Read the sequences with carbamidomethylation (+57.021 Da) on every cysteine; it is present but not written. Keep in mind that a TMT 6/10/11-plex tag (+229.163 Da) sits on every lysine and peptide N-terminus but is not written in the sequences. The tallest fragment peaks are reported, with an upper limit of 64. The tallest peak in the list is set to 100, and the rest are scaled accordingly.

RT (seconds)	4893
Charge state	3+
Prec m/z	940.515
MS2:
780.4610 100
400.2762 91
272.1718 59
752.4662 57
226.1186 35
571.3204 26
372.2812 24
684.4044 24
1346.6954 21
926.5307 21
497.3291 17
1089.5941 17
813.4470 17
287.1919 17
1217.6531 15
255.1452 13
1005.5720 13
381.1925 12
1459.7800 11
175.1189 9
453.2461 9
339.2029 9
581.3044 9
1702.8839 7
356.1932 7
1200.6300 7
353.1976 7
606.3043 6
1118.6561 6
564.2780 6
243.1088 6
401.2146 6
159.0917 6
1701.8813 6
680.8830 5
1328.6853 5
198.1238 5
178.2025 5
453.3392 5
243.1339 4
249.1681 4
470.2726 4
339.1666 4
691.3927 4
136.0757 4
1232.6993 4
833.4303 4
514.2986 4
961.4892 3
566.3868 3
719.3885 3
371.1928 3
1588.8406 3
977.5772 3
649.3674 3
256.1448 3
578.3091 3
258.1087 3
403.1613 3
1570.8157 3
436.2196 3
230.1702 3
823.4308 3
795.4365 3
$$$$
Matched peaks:
y1+ +R 175.1189
y2+ +P 272.1718
y3+ +E 401.2146
y4+ +L 514.2986
y5+ +G 571.3204
y6+ +I 684.4044
y7+ +E 813.4470
y8+ +L 926.5307
y9+ +Y 1089.5941
y10+ +Q 1217.6531
y11+ +E 1346.6954
y12+ +L 1459.7800
y14+ +NQ 1701.8813
b1+ +G 287.1919
b2+ +L 400.2762
b3+ +P 497.3291
b5+ +PW 780.4610
b7+ +PQ 1005.5720
b8+ +L 1118.6561
b9+ +N 1232.6993
y2-NH3+ 255.1452
y7-H2O+ 795.4365
y10-NH3+ 1200.6300
y11-H2O+ 1328.6853
y13-NH3+ 1570.8157
a2+ 372.2812
a5+ 752.4662
a7+ 977.5772
PQ-CO internal 198.1238
PQ internal 226.1186
NQ internal 243.1088
LE internal 243.1339
EQ internal 258.1087
PQL internal 339.2029
QLN internal 356.1932
QLE internal 371.1928
PPW internal 381.1925
PQLN internal 453.2461
PQLNQ internal 581.3044
PPWPQ internal 606.3043
PPWPQL internal 719.3885
imm. Y 136.0757
imm. W 159.0917
intact tag 230.1702
y14+ M+1 1702.8839
Possible sequences:
1. GLPPWPQLNQLEQYLEIGLEPR - near certain
Modified residues: only the fixed ones
Chemical formula: C128[13C]4H204N31[15N]O36
Theoretical neutral mass: 2818.5221 Da
Intensity explained: 91%
Backbone bonds with an ion: 19 of 21
From protein: Carboxylesterase 3A (Ces3a, Q63880)
Residues: 513-534
Protein's organism: Mus musculus
Measured neutral mass: 2818.523 Da

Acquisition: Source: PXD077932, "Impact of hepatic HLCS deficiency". Derived from Mus musculus. The sample: run type: fraction series; material: liver; genotype: Hlcs floxed; time: 24 h fasted; tmt mix: eGFP-injected control and iCre-injected Hlcs liver knockout; fraction: 11. The peptides result from digestion with trypsin. Instrument: Orbitrap Fusion Lumos; fragmentation: HCD.